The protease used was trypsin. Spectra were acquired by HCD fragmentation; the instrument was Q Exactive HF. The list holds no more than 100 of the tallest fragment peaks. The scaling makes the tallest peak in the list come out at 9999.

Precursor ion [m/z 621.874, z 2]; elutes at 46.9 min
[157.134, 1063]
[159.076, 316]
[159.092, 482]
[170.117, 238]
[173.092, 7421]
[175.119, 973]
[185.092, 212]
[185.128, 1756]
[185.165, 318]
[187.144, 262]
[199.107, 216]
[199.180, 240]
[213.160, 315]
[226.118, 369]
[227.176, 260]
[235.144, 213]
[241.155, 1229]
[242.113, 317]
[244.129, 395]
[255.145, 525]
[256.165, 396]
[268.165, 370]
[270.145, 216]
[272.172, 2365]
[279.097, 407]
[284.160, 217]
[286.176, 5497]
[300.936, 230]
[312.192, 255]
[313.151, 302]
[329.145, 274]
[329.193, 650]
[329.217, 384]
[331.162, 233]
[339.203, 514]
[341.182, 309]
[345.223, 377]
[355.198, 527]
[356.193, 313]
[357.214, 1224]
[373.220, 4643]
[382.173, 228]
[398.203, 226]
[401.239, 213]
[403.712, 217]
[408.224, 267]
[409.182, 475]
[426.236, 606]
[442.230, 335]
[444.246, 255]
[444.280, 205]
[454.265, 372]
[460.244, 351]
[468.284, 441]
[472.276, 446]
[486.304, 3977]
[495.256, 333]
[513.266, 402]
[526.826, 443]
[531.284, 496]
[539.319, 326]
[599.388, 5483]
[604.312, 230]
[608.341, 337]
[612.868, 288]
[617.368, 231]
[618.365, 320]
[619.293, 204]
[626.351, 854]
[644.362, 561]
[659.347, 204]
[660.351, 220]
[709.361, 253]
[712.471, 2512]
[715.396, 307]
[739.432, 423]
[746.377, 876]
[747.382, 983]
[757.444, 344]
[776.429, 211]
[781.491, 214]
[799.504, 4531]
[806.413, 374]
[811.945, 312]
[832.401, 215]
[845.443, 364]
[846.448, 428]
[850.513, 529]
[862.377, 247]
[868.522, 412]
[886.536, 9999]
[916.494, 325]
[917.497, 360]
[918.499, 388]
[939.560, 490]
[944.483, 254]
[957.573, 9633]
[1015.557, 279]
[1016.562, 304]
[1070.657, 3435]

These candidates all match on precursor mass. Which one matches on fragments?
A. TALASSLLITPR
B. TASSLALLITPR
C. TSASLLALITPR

TALASSLLITPR, option A.

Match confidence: very strong, 99%
Peaks accounted for: 175.119 = y(1) +R; 272.172 = y(2) +P; 373.220 = y(3) +T; 486.304 = y(4) +I; 599.388 = y(5) +L; 712.471 = y(6) +L; 799.504 = y(7) +S; 886.536 = y(8) +S; 957.573 = y(9) +A; 1070.657 = y(10) +L; 173.092 = b(2) +TA; 286.176 = b(3) +L; 357.214 = b(4) +A; 444.246 = b(5) +S; 644.362 = b(7) +SL; 757.444 = b(8) +L; 255.145 = y(2)-NH3; 356.193 = y(3)-NH3; 781.491 = y(7)-H2O; 868.522 = y(8)-H2O; 939.560 = y(9)-H2O; 526.826 = y(10)-H2O(2+); 268.165 = b(3)-H2O; 339.203 = b(4)-H2O; 426.236 = b(5)-H2O; 513.266 = b(6)-H2O; 626.351 = b(7)-H2O; 739.432 = b(8)-H2O; 329.217 = a(4); 612.868 = precursor-H2O(2+); 157.134 = internal AL-CO; 159.076 = internal AS; 185.128 = internal AL; 199.107 = internal TP; 199.180 = internal LL-CO; 227.176 = internal LL; 256.165 = internal ALA; 312.192 = internal ITP; 401.239 = internal SSLL